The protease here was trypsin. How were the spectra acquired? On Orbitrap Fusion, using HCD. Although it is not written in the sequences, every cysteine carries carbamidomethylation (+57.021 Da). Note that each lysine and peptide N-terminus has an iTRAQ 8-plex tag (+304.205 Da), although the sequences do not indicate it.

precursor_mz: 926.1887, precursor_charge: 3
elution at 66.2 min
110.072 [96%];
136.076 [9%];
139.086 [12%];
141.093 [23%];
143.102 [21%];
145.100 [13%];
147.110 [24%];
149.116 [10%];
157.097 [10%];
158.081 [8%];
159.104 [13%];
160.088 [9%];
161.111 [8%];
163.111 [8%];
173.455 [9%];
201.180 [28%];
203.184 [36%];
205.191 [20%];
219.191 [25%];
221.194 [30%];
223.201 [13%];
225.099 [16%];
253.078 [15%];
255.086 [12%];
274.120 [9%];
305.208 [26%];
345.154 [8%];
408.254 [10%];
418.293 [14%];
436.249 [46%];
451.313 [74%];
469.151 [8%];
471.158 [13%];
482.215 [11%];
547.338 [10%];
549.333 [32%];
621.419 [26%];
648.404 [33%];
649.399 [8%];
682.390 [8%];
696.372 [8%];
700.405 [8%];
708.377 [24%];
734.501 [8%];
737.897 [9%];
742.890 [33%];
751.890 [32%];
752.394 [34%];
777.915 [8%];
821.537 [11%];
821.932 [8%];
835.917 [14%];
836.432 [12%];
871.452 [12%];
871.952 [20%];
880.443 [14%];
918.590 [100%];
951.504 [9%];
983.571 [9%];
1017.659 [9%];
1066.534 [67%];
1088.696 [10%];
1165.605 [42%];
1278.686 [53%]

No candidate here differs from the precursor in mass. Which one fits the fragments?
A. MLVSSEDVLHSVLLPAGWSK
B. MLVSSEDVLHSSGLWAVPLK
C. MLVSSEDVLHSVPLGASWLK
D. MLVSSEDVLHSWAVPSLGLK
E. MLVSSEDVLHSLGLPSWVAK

Choice D, MLVSSEDVLHSWAVPSLGLK.

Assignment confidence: 0.99
Marked peaks: 110.072: immonium H, 225.099: int HS, 345.154: int SWA, 408.254: a1, 436.249: b1, 451.313: y1, 482.215: int HSWA, 549.333: b2, 621.419: y3, 648.404: b3, 708.377: b10++, 734.501: y4, 742.890: b11-H2O++, 751.890: b11++, 752.394: b11++ isotope, 821.537: y5, 835.917: b12-H2O++, 871.452: b13-H2O++, 871.952: b13-H2O++ isotope, 880.443: b13++, 918.590: y6, 951.504: b6, 1017.659: y7, 1066.534: b7, 1088.696: y8, 1165.605: b8, 1278.686: b9